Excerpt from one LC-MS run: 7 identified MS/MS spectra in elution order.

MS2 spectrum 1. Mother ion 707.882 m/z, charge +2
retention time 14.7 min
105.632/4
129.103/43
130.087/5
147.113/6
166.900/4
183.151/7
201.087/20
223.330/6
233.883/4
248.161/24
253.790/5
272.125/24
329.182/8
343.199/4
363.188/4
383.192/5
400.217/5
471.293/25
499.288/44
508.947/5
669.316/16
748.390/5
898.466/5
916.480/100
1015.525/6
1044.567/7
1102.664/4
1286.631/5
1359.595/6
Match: KAEAVPAGQTVDTK
Assignment confidence: very strong
Elemental formula: C60H103N17O22
Calculated mass: 1413.7464 Da
Explained intensity: 79%
Bonds covered: 7 of 13
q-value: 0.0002
Peaks accounted for: 129.10 y1-H2O, 130.09 y1-NH3, 147.11 y1, 201.09 internal AE, 248.16 y2, 272.13 internal AEA, 329.18 b3, 363.19 y3, 383.19 b4-NH3, 400.22 b4, 471.29 a5, 499.29 b5, 748.39 y7, 898.47 y9-H2O, 916.48 y9

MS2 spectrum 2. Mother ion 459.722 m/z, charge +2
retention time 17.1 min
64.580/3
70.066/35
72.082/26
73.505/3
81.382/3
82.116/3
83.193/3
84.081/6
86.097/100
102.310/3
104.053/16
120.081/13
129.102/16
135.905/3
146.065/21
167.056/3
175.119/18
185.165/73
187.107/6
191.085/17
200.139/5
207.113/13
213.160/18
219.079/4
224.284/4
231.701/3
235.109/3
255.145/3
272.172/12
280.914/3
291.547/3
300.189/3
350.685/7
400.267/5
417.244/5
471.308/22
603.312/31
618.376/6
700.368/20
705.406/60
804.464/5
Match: MSPGEIER
Assignment confidence: strong
Elemental formula: C37H63N11O14S
Calculated mass: 917.4277 Da
Explained intensity: 42%
Bonds covered: 4 of 7
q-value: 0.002
Peaks accounted for: 70.07 imm. P, 86.10 imm. L/I, 104.05 imm. M, 175.12 y1, 191.09 a2, 219.08 b2, 350.69 y6++, 417.24 y3, 603.31 y5, 700.37 y6

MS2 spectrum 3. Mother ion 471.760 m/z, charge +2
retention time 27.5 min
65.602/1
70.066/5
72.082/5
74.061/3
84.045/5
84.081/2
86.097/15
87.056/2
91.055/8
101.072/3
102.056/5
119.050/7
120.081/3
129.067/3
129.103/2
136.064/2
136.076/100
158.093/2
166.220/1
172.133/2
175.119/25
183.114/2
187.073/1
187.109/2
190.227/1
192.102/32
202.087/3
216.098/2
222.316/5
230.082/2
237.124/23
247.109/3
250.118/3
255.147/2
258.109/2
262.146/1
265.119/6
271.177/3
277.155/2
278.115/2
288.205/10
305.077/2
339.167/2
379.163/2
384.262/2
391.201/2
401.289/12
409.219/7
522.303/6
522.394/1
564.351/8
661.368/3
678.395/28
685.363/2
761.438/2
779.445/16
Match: YTNYLLR
Assignment confidence: very strong
Elemental formula: C44H67N11O12
Calculated mass: 941.4971 Da
Explained intensity: 68%
Bonds covered: 6 of 6
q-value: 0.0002
Peaks accounted for: 74.06 imm. T, 86.10 imm. L/I, 87.06 imm. N, 136.08 imm. Y, 158.09 y1-NH3, 175.12 y1, 216.10 internal TN, 237.12 a2, 247.11 b2-H2O, 250.12 internal NY-CO, 265.12 b2, 271.18 y2-NH3, 277.16 internal YL, 278.12 internal NY, 288.21 y2, 379.16 b3, 384.26 y3-NH3, 391.20 internal NYL, 401.29 y3, 564.35 y4, 661.37 y5-NH3, 678.40 y5, 761.44 y6-H2O, 779.45 y6

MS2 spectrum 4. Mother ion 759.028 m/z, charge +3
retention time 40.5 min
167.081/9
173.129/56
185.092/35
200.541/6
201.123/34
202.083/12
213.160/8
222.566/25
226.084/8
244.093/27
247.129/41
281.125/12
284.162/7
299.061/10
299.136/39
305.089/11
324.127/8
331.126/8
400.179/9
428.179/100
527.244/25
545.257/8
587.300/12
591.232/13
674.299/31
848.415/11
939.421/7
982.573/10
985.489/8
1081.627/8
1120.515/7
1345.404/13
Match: SIKEEFNSTTTVTYPSNEVE
Assignment confidence: strong
Elemental formula: C98H151N23O39
Calculated mass: 2274.0540 Da
Explained intensity: 61%
Bonds covered: 5 of 19
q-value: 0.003
Peaks accounted for: 173.13 a2, 201.12 b2, 247.13 y2, 281.13 internal PSN-H2O, 299.14 internal PSN, 331.13 internal SNE, 428.18 internal PSNE, 527.24 internal PSNEV, 587.30 b5, 674.30 y6, 848.42 b7, 1120.52 b10-NH3

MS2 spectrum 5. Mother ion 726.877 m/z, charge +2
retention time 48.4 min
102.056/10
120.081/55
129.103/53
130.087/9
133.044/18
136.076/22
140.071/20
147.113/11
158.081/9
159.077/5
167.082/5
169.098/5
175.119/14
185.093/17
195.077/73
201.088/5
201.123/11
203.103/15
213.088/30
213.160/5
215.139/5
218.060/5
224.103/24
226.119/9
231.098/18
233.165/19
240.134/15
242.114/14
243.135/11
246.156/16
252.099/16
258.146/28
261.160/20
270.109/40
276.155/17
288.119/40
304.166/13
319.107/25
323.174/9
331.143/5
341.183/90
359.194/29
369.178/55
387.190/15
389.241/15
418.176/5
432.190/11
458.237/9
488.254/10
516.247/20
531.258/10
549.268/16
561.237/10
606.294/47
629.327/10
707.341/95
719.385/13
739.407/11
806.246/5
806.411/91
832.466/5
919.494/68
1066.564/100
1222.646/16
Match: ETGVFLVTGC[Carbamidomethyl]IEK
Assignment confidence: very strong
Elemental formula: C64H105N15O21S
Calculated mass: 1451.7330 Da
Explained intensity: 72%
Bonds covered: 11 of 12
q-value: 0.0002
Peaks accounted for: 102.06 a1, 120.08 imm. F, 129.10 y1-H2O, 130.09 y1-NH3, 133.04 imm. C(cam), 147.11 y1, 159.08 internal TG, 201.12 internal VT, 203.10 a2, 213.09 b2-H2O, 213.16 internal LV, 215.14 internal IE-CO, 218.06 internal GC[Carbamidomethyl], 231.10 b2, 233.17 internal FL-CO, 243.14 internal IE, 258.15 y2-H2O, 261.16 internal FL, 270.11 b3-H2O, 276.16 y2, 288.12 b3, 304.17 internal GVF, 319.11 internal TGC[Carbamidomethyl], 331.14 internal GC[Carbamidomethyl]I, 359.19 a4, 369.18 b4-H2O, 387.19 b4, 389.24 y3, 418.18 internal VTGC[Carbamidomethyl], 432.19 internal TGC[Carbamidomethyl]I, 516.25 b5-H2O, 531.26 y4-H2O, 549.27 y4, 606.29 y5, 629.33 b6-H2O, 707.34 y6, 806.41 y7, 919.49 y8, 1066.56 y9, 1222.65 y11

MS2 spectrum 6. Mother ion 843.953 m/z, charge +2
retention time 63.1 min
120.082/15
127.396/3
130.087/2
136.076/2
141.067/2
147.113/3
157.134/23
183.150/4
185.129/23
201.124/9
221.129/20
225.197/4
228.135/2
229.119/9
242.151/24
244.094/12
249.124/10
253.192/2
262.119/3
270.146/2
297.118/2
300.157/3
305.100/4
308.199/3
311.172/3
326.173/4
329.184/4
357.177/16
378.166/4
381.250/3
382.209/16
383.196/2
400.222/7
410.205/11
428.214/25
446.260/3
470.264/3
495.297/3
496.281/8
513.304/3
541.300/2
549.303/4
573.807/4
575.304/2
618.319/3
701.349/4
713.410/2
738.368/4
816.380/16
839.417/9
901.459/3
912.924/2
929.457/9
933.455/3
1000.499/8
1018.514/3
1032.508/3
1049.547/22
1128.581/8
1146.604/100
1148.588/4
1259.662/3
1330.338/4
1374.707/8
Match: ALGADLPPLTYEDLAK
Assignment confidence: very strong
Elemental formula: C77H123N17O25
Calculated mass: 1685.8876 Da
Explained intensity: 65%
Bonds covered: 11 of 15
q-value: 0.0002
Peaks accounted for: 130.09 y1-NH3, 136.08 imm. Y, 147.11 y1, 157.13 a2, 185.13 b2, 201.12 y2-NH3, 229.12 internal DL, 242.15 b3, 244.09 internal GAD, 300.16 internal ADL, 308.20 internal LPP, 326.17 internal DLP, 357.18 internal LGAD, 400.22 a5, 410.21 b5-H2O, 428.21 b5, 446.26 y4, 513.30 a6, 541.30 b6, 573.81 y10++, 575.30 y5, 701.35 internal PPLTYE, 738.37 y6, 839.42 y7, 1049.55 y9, 1128.58 y10-H2O, 1146.60 y10, 1374.71 y12

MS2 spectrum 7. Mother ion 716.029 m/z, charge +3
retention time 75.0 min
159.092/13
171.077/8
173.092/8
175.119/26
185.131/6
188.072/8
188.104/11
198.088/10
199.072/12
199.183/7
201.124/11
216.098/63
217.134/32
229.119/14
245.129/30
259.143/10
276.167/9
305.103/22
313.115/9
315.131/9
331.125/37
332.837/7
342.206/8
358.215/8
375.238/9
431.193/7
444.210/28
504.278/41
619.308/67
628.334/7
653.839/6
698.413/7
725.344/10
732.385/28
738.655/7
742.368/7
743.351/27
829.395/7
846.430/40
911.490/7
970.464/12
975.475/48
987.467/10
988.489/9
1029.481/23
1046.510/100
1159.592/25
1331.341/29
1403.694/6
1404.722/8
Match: NTDLLADPFIAENIDEVTR
Assignment confidence: very strong
Elemental formula: C93H148N24O34
Calculated mass: 2145.0590 Da
Explained intensity: 83%
Bonds covered: 16 of 18
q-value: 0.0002
Peaks accounted for: 175.12 y1, 188.10 a2, 198.09 b2-H2O, 199.07 b2-NH3, 201.12 internal VT, 216.10 b2, 217.13 internal PF-CO, 229.12 internal DL, 245.13 internal PF, 259.14 y2-NH3, 276.17 y2, 313.12 b3-H2O, 315.13 internal AEN, 331.13 b3, 358.22 y3-NH3, 375.24 y3, 431.19 internal ADPF, 444.21 b4, 504.28 y4, 619.31 y5, 628.33 b6, 653.84 y11++, 725.34 b7-H2O, 732.39 y6, 743.35 b7, 829.40 y7-NH3, 846.43 y7, 970.46 b9-NH3, 975.48 y8, 987.47 b9, 1029.48 y9-NH3, 1046.51 y9, 1159.59 y10, 1403.69 y12

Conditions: The sample is from Sordaria macrospora. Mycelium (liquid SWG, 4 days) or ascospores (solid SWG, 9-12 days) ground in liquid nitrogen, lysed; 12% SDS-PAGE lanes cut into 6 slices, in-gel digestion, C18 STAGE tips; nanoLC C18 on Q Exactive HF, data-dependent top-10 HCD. Sample details: genotype: wild type; medium: SWG medium. Protein digestion was performed with trypsin. MS/MS on Q Exactive HF, fragmentation by HCD.